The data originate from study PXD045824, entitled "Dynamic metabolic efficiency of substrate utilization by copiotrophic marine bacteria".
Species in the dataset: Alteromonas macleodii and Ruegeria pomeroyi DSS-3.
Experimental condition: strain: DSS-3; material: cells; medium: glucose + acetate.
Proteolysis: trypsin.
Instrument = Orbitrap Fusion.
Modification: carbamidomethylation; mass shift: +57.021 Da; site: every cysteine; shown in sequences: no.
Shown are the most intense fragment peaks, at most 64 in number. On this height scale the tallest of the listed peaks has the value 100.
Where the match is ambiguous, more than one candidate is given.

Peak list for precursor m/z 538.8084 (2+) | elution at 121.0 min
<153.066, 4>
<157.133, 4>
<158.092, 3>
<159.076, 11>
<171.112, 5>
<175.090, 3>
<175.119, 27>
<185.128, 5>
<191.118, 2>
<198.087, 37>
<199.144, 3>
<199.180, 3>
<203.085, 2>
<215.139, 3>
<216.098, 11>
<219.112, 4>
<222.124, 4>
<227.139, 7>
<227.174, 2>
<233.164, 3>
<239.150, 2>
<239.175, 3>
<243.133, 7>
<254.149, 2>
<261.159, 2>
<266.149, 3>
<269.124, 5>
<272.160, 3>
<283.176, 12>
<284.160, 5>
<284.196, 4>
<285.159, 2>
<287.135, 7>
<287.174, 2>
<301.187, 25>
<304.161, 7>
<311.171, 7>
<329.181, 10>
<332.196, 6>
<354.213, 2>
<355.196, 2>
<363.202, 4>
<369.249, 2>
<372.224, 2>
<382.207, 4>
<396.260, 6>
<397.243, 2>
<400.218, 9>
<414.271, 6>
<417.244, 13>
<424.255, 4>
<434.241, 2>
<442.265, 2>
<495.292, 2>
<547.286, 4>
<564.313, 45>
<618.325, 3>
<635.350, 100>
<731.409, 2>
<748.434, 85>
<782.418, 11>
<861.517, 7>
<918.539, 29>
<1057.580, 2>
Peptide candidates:
1. GTGLLAFLER (99%)
PTMs: none
Formula: C49H81N13O14
Monoisotopic mass: 1075.6026 Da
Precursor error: -0.3 ppm
Cleavages seen: 8 of 9
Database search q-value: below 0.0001
Organism: Ruegeria pomeroyi
Neutral mass: 1075.602 Da
Order not shown by the fragments: G1-T2
Peak identities:
<153.066, 4> = ?
<157.133, 4> = internal LA-CO
<158.092, 3> = y1-NH3
<159.076, 11> = b2
<171.112, 5> = internal GL
<175.090, 3> = ?
<175.119, 27> = y1
<185.128, 5> = internal LA
<191.118, 2> = internal AF-CO
<198.087, 37> = b3-H2O
<199.144, 3> = ?
<199.180, 3> = internal LL-CO
<203.085, 2> = ?
<215.139, 3> = internal LE-CO
<216.098, 11> = b3
<219.112, 4> = internal AF
<222.124, 4> = ?
<227.139, 7> = ?
<227.174, 2> = internal LL
<233.164, 3> = internal FL-CO
<239.150, 2> = ?
<239.175, 3> = ?
<243.133, 7> = internal LE
<254.149, 2> = internal TGL-H2O
<261.159, 2> = internal FL
<266.149, 3> = ?
<269.124, 5> = ?
<272.160, 3> = internal TGL
<283.176, 12> = ?
<284.160, 5> = ?
<284.196, 4> = internal GLL
<285.159, 2> = ?
<287.135, 7> = y2-NH3
<287.174, 2> = ?
<301.187, 25> = a4
<304.161, 7> = y2
<311.171, 7> = b4-H2O
<329.181, 10> = b4
<332.196, 6> = internal LAF
<354.213, 2> = ?
<355.196, 2> = ?
<363.202, 4> = ?
<369.249, 2> = ?
<372.224, 2> = ?
<382.207, 4> = ?
<396.260, 6> = ?
<397.243, 2> = ?
<400.218, 9> = y3-NH3
<414.271, 6> = a5
<417.244, 13> = y3
<424.255, 4> = b5-H2O
<434.241, 2> = ?
<442.265, 2> = b5
<495.292, 2> = b6-H2O
<547.286, 4> = y4-NH3
<564.313, 45> = y4
<618.325, 3> = y5-NH3
<635.350, 100> = y5
<731.409, 2> = y6-NH3
<748.434, 85> = y6
<782.418, 11> = ?
<861.517, 7> = y7
<918.539, 29> = y8
<1057.580, 2> = ?